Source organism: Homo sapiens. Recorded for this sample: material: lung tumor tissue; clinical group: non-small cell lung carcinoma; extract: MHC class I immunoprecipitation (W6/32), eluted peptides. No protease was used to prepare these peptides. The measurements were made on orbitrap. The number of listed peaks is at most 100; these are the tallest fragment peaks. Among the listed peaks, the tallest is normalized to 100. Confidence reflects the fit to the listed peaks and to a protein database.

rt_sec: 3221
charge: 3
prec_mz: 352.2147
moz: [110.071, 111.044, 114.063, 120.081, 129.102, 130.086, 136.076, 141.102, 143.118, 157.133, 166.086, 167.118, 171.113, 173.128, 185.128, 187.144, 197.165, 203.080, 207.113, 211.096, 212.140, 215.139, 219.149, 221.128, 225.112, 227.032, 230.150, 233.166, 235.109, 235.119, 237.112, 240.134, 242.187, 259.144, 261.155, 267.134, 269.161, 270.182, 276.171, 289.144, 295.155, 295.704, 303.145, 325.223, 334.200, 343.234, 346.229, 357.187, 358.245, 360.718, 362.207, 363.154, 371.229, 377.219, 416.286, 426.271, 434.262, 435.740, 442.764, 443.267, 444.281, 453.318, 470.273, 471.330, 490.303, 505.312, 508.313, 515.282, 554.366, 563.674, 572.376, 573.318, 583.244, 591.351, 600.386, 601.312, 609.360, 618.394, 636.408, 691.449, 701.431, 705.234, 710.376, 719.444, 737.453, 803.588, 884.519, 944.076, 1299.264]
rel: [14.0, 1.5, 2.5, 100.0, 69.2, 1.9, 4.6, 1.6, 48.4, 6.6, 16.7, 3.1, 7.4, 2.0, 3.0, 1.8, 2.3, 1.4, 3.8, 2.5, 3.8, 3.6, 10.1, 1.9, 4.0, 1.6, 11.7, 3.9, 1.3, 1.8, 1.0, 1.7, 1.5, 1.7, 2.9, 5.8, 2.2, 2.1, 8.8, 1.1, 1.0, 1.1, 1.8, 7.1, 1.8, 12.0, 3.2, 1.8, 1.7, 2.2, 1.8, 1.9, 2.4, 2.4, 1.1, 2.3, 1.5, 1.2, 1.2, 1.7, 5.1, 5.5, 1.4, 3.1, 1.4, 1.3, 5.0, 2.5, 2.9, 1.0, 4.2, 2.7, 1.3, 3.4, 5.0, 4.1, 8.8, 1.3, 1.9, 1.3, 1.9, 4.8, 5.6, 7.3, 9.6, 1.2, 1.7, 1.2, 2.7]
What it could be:
- AVFKTKLTF, 99%
Modified residues: none
Precursor error: +0.0 ppm
Share of listed intensity explained: 55%
From protein: RNA polymerase-associated protein LEO1 (LEO1, Q8WVC0)
Protein positions: 483-491
Measured neutral mass: 1053.622 Da
Order not shown by the fragments: A1-V2, K6-L7
Fragment assignments: 166.086: y1+; 267.134: y2+; 508.313: y4+; 609.360: y5+; 737.453: y6+; 884.519: y7+; 442.764: y7++; 171.113: b2+; 362.207: y3-H2O+; 490.303: y4-H2O+; 591.351: y5-H2O+; 719.444: y6-H2O+; 360.718: y6-NH3++; 143.118: a2+; 187.144: internal-LT-CO; 212.140: internal-KT-H2O; 215.139: internal-LT; 230.150: internal-KT; 242.187: internal-KL; 276.171: internal-FK; 325.223: internal-TKL-H2O; 343.234: internal-TKL; 358.245: internal-KTK; 377.219: internal-FKT; 444.281: internal-TKLT; 471.330: internal-KTKL; 505.312: internal-FKTK; 120.081: F immonium